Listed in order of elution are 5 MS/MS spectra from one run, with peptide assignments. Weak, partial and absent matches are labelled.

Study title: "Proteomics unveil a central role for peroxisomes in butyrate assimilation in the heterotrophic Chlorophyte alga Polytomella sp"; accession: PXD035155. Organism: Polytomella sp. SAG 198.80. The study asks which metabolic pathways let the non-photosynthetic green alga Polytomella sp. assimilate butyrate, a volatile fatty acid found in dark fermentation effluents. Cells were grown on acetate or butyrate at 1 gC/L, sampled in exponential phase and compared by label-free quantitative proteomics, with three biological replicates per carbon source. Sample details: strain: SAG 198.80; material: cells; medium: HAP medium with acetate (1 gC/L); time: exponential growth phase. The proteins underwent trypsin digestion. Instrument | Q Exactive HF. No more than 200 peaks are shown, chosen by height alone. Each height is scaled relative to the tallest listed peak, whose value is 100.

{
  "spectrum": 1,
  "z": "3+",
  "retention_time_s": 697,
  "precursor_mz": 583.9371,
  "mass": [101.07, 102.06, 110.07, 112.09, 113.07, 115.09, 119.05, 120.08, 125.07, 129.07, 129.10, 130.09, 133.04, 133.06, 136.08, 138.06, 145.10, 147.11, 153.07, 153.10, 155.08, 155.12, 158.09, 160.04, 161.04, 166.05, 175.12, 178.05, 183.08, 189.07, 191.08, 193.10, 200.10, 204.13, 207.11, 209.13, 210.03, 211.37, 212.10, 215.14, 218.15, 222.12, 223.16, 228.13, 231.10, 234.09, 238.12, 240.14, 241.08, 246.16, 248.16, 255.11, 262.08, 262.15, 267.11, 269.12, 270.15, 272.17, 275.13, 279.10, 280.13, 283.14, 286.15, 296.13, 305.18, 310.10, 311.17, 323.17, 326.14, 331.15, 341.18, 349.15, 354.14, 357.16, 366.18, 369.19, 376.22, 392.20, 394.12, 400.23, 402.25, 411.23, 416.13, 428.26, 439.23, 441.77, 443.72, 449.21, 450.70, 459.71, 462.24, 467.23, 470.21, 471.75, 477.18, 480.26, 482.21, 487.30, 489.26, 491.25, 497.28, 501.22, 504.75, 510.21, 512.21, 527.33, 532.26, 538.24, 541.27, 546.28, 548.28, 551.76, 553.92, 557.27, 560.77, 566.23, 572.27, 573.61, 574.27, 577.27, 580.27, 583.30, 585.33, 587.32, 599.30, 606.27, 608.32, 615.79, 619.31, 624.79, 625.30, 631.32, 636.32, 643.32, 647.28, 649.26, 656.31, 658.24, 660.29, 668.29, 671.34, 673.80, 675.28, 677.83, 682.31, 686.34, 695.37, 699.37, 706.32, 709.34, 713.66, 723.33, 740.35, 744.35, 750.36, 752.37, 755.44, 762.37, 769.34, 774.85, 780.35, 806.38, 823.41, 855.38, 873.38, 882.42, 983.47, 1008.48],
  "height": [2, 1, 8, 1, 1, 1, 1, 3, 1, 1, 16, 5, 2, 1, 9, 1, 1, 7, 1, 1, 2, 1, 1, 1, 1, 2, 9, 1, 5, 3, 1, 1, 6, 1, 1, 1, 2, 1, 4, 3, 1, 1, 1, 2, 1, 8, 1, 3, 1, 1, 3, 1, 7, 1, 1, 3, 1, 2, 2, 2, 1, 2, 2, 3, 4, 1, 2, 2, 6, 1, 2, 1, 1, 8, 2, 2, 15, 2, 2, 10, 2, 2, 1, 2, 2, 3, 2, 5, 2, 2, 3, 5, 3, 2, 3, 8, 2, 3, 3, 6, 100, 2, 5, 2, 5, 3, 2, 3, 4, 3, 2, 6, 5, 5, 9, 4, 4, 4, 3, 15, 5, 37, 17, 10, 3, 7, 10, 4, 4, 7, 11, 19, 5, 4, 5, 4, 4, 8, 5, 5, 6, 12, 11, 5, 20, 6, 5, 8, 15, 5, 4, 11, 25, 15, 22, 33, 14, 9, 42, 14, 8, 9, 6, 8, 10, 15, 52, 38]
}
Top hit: AQGGAN[Deamidated]AGHTIYDDAGTK picked at isotope +2
Assignment confidence: 90%
Alternative assignments: none in contention
Annotation: imm Q (101.07), imm H (110.07), y1-H2O (129.10), y1-NH3 (130.09), imm Y (136.08), y1 (147.11), b2-NH3 (183.08), b2 (200.10), y2 (248.16), b4-H2O (296.13), y3 (305.18), y4 (376.22), internal YDD (394.12), y5 (491.25), y10-H2O++ (551.76), y10++ (560.77), parent-H2O+++ (577.27), y11-H2O++ (580.27), y6 (606.27), y12-H2O++ (615.79), y12++ (624.79), y12++ 13C (625.30), y13-NH3++ (673.80), y13++ (682.31), y7 (769.34), y16++ (774.85), y8 (882.42), y9 (983.47)

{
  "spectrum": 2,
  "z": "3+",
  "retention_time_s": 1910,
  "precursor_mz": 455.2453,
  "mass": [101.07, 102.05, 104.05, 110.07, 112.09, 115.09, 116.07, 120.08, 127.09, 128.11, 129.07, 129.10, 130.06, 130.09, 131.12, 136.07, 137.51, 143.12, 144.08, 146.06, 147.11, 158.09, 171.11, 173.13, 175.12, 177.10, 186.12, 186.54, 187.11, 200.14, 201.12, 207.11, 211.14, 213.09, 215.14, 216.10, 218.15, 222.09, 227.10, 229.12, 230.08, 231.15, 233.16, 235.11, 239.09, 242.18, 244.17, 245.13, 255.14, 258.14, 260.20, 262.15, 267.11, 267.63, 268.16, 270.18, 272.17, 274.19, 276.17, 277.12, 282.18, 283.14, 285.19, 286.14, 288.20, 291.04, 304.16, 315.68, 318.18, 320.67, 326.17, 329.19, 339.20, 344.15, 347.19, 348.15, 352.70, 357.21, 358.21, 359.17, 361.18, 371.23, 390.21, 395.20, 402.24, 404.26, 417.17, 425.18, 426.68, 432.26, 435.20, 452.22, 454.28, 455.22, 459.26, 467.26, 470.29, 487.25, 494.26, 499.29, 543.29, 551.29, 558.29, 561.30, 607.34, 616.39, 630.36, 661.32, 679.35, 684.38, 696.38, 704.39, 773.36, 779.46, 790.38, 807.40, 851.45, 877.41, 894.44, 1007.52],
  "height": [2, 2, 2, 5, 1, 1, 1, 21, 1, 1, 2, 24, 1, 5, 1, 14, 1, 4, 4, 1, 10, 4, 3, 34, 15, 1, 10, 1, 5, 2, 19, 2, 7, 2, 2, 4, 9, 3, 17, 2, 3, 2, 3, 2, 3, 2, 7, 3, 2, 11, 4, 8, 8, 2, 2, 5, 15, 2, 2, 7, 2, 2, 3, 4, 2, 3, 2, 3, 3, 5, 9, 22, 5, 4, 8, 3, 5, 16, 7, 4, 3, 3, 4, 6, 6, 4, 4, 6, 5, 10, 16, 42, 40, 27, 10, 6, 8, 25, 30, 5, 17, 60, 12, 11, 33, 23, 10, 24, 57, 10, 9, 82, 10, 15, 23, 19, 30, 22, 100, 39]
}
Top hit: SLGVLSQQVW[Trp->Kynurenin]SR
Assignment confidence: 90%
Alternative assignments: none in contention
Annotation: imm Q (101.07), imm R-NH3 (112.09), internal LG-CO (143.12), y1-NH3 (158.09), internal LG (171.11), a2 (173.13), y1 (175.12), b2 (201.12), internal SQ (216.10), y2-NH3 (245.13), b3 (258.14), y2 (262.15), internal LGV (270.18), b4-H2O (339.20), internal SQQ (344.15), b4 (357.21), b4 13C (358.21), y6-H2O++ (395.20), y3-NH3 (435.20), y3 (452.22), b5 (470.29), y4 (551.29), y5 (679.35), y6-NH3 (790.38), y6 (807.40), y7-NH3 (877.41), y7 (894.44), y8 (1007.52)

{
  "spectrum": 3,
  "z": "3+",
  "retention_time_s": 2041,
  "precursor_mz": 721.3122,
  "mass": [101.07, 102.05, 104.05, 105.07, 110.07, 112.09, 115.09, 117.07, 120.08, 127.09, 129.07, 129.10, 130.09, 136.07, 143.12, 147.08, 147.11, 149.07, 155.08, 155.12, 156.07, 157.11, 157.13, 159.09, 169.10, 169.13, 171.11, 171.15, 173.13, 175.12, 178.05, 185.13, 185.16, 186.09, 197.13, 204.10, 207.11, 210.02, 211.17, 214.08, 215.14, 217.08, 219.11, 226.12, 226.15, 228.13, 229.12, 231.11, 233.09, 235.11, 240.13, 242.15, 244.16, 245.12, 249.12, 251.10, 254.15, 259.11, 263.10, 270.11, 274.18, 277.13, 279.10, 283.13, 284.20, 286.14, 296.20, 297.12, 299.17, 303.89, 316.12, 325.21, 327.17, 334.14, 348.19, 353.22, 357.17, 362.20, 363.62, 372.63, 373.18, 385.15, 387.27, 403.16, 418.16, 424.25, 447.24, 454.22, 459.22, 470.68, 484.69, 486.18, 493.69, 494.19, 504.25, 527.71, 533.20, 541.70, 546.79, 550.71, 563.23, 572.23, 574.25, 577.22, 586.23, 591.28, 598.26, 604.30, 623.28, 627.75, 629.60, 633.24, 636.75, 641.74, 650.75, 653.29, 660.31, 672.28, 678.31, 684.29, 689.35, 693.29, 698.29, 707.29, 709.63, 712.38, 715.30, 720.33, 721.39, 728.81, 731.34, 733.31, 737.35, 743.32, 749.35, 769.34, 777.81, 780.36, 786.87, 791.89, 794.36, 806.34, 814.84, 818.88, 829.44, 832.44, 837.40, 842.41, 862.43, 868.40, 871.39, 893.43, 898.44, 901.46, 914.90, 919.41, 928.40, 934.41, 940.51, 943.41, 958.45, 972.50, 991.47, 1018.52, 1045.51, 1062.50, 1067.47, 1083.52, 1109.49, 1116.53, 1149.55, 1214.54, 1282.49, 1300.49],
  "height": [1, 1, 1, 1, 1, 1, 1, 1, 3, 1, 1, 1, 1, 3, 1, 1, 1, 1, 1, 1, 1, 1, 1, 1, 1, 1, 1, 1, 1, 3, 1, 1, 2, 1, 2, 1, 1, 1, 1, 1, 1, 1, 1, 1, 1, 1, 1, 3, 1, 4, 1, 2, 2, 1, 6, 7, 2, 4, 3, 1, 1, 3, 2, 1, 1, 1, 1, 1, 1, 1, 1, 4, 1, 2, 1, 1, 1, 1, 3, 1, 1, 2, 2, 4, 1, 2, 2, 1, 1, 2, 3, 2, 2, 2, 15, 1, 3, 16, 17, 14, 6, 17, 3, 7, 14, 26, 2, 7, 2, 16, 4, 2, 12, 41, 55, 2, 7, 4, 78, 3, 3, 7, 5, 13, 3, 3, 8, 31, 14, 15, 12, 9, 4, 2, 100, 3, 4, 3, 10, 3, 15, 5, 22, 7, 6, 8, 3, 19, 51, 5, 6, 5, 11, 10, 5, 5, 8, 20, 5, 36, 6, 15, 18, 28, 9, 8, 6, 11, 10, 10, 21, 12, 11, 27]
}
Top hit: EFGSIGDIENAEIASSGGQSR, carrying a calcium ion in place of two protons (+37.947 Da) at an undetermined site
Assignment confidence: 90%
Alternative assignments: none in contention
Annotation: imm Q (101.07), a1 (102.05), imm R-NH3 (112.09), imm F (120.08), internal IG-CO (143.12), y1-H2O (157.11), internal IA-CO (157.13), internal IG (171.11), y1 (175.12), internal IA (185.13), internal NA (186.09), internal DI (229.12), y2-NH3 (245.12), a2 (249.12), b2-H2O (259.11), internal IGD (286.14), b3-H2O (316.12), b3 (334.14), y3-NH3 (373.18), b4-H2O (403.16), y4 (447.24), y5 (504.25), y6-NH3 (574.25), b6 (591.28), y7-H2O (660.31), y13++ (672.28), y7 (678.31), parent-H2O+++ (715.30), y14++ (728.81), y8-H2O (731.34), y8 (749.35), y15-NH3++ (777.81), y16-NH3++ (806.34), y16++ (814.84), y9 (862.43), y17++ (871.39), y18++ (914.90), y19-H2O++ (934.41), y19++ (943.41), y10 (991.47), y11 (1062.50), b12-H2O (1282.49), b12 (1300.49)

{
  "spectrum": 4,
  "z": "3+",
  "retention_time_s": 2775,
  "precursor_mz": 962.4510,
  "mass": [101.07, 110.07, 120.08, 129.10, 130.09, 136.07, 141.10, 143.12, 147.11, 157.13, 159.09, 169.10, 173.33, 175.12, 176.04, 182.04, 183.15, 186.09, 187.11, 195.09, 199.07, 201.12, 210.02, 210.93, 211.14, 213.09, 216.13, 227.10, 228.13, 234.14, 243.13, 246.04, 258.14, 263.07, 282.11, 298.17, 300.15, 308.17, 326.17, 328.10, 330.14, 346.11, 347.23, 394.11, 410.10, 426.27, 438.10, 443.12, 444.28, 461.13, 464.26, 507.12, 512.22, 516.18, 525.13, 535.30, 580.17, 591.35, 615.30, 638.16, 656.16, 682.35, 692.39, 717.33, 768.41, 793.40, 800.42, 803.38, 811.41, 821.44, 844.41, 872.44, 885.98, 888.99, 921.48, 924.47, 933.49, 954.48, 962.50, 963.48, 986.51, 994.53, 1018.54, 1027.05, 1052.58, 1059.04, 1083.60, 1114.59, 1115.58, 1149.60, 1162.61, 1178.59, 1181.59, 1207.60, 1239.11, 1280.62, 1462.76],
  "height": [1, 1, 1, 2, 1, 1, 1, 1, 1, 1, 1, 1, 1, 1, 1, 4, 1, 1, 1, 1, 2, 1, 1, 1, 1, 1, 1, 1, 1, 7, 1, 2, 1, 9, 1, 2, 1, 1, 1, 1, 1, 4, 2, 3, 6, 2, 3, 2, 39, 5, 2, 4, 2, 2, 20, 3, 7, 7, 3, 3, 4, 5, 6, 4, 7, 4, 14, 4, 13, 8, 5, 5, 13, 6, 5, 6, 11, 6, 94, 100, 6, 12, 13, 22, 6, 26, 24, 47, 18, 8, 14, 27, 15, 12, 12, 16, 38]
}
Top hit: DMM[Dioxidation]DMLEFAGLHGVKPM[Oxidation]IETFPLSK
Assignment confidence: 65%
Alternative assignments: DM[Dioxidation]MDMLEFAGLHGVKPM[Oxidation]IETFPLSK (prob. 25%)
Annotation (top candidate): imm H (110.07), imm F (120.08), y1-H2O (129.10), y1-NH3 (130.09), y1 (147.11), y2-H2O (216.13), y2 (234.14), internal PLS (298.17), internal GLH (308.17), y3 (347.23), b3 (410.10), y4-H2O (426.27), y4 (444.28), b4-H2O (507.12), b4 (525.13), y5 (591.35), b5-H2O (638.16), b5 (656.16), y6 (692.39), y14++ (800.42), y7 (821.44), y18++ (994.53), y19-CH4SO++ (1027.05), y19++ (1059.04), y20-CH4SO++ (1083.60), y20++ (1115.58), y10 (1178.59), y13 (1462.76)

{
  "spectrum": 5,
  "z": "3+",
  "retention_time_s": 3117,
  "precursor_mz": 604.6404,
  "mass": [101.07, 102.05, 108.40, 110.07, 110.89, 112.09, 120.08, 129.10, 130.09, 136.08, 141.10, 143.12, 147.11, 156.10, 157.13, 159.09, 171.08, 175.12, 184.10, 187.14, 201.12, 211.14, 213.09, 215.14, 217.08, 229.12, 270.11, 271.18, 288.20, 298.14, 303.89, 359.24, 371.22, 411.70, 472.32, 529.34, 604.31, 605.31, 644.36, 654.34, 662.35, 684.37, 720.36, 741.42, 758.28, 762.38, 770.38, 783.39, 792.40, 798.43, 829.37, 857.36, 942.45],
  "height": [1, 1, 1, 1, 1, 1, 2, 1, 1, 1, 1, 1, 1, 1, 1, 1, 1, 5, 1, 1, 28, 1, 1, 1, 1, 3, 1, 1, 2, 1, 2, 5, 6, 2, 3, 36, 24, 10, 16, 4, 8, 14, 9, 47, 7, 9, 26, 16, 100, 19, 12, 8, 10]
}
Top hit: DISESFGVLTPDGIALR with a sodium ion in place of a proton (+21.982 Da); the site is not settled
Assignment confidence: 90%
Alternative assignments: none in contention
Annotation: imm R-NH3 (112.09), imm F (120.08), y1 (175.12), internal LT-CO (187.14), a2 (201.12), internal PD (213.09), internal LT (215.14), b2 (229.12), internal PDG (270.11), y2-NH3 (271.18), y2 (288.20), b3-H2O (298.14), y3 (359.24), y7++ (371.22), y4 (472.32), y5 (529.34), y6 (644.36), y7 (741.42), y15++ (792.40), a8 (829.37), b8 (857.36)